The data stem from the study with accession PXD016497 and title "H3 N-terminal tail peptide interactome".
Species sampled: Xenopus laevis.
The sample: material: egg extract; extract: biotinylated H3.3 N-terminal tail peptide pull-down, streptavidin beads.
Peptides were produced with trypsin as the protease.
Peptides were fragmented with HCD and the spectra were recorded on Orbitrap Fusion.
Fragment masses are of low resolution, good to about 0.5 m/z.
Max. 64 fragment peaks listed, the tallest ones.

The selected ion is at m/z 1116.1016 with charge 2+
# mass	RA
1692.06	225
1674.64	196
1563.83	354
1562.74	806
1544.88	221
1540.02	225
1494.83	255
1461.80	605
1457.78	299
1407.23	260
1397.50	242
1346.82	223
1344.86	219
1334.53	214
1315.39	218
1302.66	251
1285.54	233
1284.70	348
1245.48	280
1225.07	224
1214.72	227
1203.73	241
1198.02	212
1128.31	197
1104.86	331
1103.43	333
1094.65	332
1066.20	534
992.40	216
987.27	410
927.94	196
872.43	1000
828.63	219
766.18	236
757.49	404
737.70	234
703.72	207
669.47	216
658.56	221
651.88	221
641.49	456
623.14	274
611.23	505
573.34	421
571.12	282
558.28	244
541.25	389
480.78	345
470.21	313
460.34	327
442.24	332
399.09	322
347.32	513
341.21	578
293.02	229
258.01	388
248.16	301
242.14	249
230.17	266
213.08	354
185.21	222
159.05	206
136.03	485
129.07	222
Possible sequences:
  VLQEAQTDNEQFAALLLVTK 0.99
Chemical formula: C99H163N25O33
Calculated monoisotopic mass: 2230.1845 Da
Neutral mass: 2230.189 Da
Order not shown by the fragments: V1-L2, N9-F12, A14-L15, T19-K20
Fragment matches:
129.07,y1-18
185.21,a2
213.08,b2
230.17,y2-18
248.16,y2
341.21,b3
347.32,y3
442.24,a4 or y4-18
460.34,y4
470.21,b4
541.25,b5
573.34,y5
669.47,y6-17 or b6
757.49,y7
828.63,y8
1214.72,y11-18
1346.82,y12
1461.80,y13
1544.88,y14-18
1562.74,y14
1563.83,y14 M+1